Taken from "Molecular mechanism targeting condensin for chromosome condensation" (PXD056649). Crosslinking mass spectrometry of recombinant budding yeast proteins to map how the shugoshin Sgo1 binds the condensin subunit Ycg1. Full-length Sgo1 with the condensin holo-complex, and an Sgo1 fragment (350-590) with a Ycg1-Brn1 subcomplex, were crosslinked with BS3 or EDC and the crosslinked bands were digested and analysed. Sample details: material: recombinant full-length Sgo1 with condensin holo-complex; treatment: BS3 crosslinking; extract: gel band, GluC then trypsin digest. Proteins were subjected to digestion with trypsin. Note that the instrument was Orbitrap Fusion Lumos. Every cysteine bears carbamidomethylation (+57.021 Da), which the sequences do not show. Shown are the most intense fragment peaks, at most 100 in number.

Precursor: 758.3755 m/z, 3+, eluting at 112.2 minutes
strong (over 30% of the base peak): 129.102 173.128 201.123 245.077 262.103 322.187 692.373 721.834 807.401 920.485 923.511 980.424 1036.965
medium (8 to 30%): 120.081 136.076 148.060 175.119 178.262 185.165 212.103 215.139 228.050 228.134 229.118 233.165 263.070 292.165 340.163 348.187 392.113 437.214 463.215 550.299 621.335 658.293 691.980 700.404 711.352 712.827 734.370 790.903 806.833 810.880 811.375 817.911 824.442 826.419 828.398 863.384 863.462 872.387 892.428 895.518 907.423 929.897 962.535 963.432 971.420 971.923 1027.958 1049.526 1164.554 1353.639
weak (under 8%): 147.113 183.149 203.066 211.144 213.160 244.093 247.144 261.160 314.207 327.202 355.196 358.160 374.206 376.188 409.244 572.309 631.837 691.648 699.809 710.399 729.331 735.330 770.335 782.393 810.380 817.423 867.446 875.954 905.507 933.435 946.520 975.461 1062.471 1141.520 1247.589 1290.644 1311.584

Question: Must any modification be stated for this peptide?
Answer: Yes, the peptide has oxidation on M9.

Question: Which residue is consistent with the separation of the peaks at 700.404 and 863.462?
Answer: The difference is 163.058, which corresponds to tyrosine (Y), residue mass 163.063.

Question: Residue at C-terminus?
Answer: The residue is arginine (R).

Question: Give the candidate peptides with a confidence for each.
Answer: YKPTPLYVM(+15.99)DEIDAALDFR, 0.99

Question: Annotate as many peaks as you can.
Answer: immonium F (120.081), immonium Y (136.076), y1+ (175.119), b2+ (292.165), y2+ (322.187), int KPT (327.202), int DEI (358.160), int PLY (374.206), int LDF (376.188), int M(+15.99)DE (392.113), int PTPL (409.244), y3+ (437.214), y4+ (550.299), int PTPLY (572.309), y5+ (621.335), y6+ (692.373), b6+ (700.404), y7+ (807.401), b7+ (863.462), y15++ (892.428), y8+ (920.485), b8+ (962.535), y9+ (1049.526), y10+ (1164.554), y11-CH4SO+ (1247.589), y11+ (1311.584), b11+ (1353.639)

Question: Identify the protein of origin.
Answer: Structural maintenance of chromosomes protein 4 (SMC4, Q12267), residues 1342 to 1360.

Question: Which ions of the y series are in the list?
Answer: y1, y2, y3, y4, y5, y6, y7, y8, y9, y10, y11 and y15.

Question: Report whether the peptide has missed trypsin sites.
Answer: No.